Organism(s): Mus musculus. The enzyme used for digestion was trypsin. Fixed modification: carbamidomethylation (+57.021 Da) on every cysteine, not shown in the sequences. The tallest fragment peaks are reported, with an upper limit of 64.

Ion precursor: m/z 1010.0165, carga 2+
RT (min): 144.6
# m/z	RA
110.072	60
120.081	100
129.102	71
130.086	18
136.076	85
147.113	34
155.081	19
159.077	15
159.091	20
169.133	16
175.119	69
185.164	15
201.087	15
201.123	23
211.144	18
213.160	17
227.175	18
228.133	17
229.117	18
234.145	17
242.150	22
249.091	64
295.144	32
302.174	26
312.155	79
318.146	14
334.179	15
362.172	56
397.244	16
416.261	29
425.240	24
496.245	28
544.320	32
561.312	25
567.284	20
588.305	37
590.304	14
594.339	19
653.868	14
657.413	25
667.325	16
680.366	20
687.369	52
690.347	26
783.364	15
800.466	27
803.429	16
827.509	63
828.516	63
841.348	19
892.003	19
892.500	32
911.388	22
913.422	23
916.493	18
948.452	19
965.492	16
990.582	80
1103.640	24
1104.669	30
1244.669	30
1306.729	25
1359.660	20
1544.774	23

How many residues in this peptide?
Peptide length = 17 residues.

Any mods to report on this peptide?
Reportable modification: yes; oxidation on M1.

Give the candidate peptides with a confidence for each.
#1 M(ox)TILANDWAALLELWDK, probability 0.99

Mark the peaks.
147.113 (y1); 690.347 (y5); 803.429 (y6); 1244.669 (y10); 1544.774 (y13); 249.091 (b2); 362.172 (b3); 129.102 (y1-H2O); 130.086 (y1-NH3); 334.179 (a3); 159.091 (immonium W)

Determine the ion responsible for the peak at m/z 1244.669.
The identity of the m/z 1244.669 peak is y10: the last 10 residues (WAALLELWDK), charge 1+.

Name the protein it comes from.
Spectrin alpha chain, erythrocytic 1 (Spta1, P08032), residues 449 to 465.

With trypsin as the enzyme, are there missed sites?
No.